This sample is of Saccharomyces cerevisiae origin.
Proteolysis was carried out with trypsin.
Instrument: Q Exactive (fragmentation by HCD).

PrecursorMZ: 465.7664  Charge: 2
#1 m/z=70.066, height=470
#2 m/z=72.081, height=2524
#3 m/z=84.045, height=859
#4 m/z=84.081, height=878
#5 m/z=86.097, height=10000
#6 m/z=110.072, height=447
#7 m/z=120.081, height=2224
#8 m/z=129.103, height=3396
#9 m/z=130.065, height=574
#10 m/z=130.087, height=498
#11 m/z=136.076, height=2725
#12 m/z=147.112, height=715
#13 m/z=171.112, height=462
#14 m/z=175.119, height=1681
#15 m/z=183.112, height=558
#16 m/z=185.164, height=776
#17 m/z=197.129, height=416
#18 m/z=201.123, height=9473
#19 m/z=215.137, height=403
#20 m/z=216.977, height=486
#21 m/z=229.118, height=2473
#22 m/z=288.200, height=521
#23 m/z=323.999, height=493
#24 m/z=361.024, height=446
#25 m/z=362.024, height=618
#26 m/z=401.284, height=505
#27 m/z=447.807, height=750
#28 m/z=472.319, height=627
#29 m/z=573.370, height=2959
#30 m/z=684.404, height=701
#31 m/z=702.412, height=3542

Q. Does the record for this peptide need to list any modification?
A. None.

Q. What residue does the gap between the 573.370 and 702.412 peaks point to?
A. Spacing 129.042 -> glutamate (E), residue mass 129.043.

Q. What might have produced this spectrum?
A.
  DLETAIIR [99%]

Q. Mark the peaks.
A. 175.119 = y_1, 288.200 = y_2, 401.284 = y_3, 472.319 = y_4, 573.370 = y_5, 702.412 = y_6, 229.118 = b_2, 684.404 = y_6-H2O, 201.123 = a_2, 84.045 = E-H2O immonium, 86.097 = L/I immonium